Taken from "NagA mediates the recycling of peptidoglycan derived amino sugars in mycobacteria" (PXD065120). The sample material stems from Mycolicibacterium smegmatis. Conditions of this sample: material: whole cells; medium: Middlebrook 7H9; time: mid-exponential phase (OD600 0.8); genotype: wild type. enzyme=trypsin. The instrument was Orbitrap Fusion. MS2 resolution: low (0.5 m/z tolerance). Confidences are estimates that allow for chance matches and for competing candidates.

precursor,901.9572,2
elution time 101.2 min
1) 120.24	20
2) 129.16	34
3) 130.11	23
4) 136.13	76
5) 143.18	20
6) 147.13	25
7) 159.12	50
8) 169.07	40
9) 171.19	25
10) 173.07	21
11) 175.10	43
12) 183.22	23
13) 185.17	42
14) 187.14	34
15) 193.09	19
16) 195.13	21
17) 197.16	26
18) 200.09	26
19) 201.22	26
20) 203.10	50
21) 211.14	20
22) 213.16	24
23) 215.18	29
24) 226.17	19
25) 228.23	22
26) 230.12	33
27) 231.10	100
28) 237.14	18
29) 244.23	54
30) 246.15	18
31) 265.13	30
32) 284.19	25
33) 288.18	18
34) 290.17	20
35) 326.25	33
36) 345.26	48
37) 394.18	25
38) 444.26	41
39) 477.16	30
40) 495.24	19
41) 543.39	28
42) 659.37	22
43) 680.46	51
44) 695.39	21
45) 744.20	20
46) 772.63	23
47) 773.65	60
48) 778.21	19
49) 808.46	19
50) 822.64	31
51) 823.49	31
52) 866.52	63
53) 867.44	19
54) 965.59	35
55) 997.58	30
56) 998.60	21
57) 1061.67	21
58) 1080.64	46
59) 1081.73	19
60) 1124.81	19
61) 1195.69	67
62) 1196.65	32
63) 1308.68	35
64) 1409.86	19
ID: TEYTIDDVWHVVGLR - 99%
Chemical formula: C82H123N21O25 | Explained intensity: 47% | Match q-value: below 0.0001 | Protein: Flavin-dependent monooxygenase, oxygenase subunit HsaA (MSMEI_5877, I7FLY1) | Protein's organism: Mycolicibacterium smegmatis | Precursor neutral mass: 1801.900 Da | Residues the ladder does not order: T1-E2
Fragment annotation:
- immonium Y, 136.13
- immonium W, 159.12
- y1, 175.10
- a2, 203.10
- b2-H2O, 213.16
- b2, 231.10
- y2, 288.18
- y3, 345.26
- b3, 394.18
- y4, 444.26
- b4-H2O, 477.16
- b4, 495.24
- y5, 543.39
- y6, 680.46
- a6, 695.39
- y7, 866.52
- y7 13C, 867.44
- y8, 965.59
- y9, 1080.64
- y9 13C, 1081.73
- y10, 1195.69
- y10 13C, 1196.65
- y11, 1308.68
- y12, 1409.86